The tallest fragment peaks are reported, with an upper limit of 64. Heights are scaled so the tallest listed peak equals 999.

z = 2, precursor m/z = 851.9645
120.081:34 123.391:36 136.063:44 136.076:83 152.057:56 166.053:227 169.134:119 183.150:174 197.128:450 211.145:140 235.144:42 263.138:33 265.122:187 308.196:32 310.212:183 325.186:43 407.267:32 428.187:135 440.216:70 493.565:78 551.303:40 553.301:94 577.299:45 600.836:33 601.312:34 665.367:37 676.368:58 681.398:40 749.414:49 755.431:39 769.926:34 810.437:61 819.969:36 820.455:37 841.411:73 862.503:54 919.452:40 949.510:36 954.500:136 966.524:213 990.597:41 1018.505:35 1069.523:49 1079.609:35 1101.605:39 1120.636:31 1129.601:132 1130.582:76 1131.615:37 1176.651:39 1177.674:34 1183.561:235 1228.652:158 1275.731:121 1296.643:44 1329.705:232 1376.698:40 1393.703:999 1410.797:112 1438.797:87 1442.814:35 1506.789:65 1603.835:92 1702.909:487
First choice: VPLPINDLKEGVYVM(+15.99)
Estimated confidence: 0.99
Monoisotopic mass: 1701.9011 Da | Matched intensity: 75% | Bonds covered: 13 of 14 | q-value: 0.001 | From protein: Epsilon-sarcoglycan (SGCE, O43556) | Residues: 211-225 | Neutral mass: 1701.914 Da
Explained peaks: y1 (166.053), y2 (265.122), y3 (428.187), y7 (841.411), y8 (954.500), y9 (1069.523), y10 (1183.561), y11 (1296.643), y12 (1393.703), y13 (1506.789), y14 (1603.835), b2 (197.128), b3 (310.212), b4 (407.267), b7 (749.414), b8 (862.503), b9 (990.597), b11 (1176.651), b12 (1275.731), b13 (1438.797), y12-CH4SO (1329.705), a2 (169.134), a13 (1410.797), p (1702.909), internal PL-CO (183.150), internal PL (211.145), internal VY-CO (235.144), internal VY (263.138), internal PLP (308.196), internal PIN (325.186), internal PIND (440.216), internal PINDL (553.301), internal PINDLK (681.398), imm. Y (136.076)

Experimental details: Organism of origin: Homo sapiens. Experimental condition: strain: C1R.B*35:01; material: B-lymphoblastoid cells; genotype: transfected with HLA-B*35:01; treatment: uninfected; extract: HLA class I peptides immunopurified with W6/32 antibody; fraction: pool 6. The spectra come from peptides that were not subjected to protease digestion. Which instrument? Q Exactive.